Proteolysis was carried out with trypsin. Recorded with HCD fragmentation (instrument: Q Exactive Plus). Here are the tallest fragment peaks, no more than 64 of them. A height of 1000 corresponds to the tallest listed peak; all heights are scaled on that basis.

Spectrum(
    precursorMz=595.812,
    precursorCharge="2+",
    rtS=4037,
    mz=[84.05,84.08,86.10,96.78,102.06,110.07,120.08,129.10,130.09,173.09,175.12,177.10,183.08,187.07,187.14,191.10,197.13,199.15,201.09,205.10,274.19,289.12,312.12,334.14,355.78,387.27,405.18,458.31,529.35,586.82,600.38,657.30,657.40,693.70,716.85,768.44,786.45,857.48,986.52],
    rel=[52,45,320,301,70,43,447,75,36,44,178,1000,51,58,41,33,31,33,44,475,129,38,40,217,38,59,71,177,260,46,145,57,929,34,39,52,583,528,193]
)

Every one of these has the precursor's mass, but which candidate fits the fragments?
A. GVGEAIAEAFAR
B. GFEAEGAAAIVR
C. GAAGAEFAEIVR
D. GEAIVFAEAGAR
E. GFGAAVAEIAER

It's B: GFEAEGAAAIVR.

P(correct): 0.99
Explained peaks: 84.05: immonium E-H2O, 86.10: immonium L/I, 102.06: immonium E, 120.08: immonium F, 173.09: EA-CO internal, 175.12: y1+, 177.10: a2+, 183.08: EA-H2O internal, 187.07: EG internal, 201.09: EA internal, 205.10: b2+, 274.19: y2+, 334.14: b3+, 387.27: y3+, 405.18: b4+, 458.31: y4+, 529.35: y5+, 600.38: y6+, 657.40: y7+, 768.44: y8-H2O+, 786.45: y8+, 857.48: y9+, 986.52: y10+